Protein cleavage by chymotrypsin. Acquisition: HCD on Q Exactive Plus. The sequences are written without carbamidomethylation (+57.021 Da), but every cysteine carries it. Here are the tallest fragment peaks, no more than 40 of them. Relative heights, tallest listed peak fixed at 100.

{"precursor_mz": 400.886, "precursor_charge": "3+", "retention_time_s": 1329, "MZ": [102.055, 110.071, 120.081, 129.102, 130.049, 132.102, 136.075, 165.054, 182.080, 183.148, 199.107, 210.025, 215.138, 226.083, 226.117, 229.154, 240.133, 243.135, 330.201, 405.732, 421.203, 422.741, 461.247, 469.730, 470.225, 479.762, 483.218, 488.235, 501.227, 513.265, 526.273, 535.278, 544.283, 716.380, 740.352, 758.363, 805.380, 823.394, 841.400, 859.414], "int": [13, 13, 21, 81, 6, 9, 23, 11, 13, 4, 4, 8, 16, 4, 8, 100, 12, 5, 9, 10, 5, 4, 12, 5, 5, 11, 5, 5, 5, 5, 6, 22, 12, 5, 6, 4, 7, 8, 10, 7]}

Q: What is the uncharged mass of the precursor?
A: 1199.636 Da, which is the difference m/z − 1.00728 multiplied by 3.

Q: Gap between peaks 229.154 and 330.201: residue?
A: They sit 101.047 apart, and that matches threonine (T) (residue mass 101.048).

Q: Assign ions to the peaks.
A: y1 +L 132.102, y2 +P 229.154, y3 +T 330.201, y6 +EEK 716.380, y7++ +K 422.741, y8++ +N 479.762, y9++ +E 544.283, b2 +IE 243.135, b9++ 535.278, b9-H2O++ 526.273, a2 215.138, internal EEKT 488.235, internal ENKE 501.227, imm. E 102.055

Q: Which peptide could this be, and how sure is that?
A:
1. IENKEEKTPL: near certain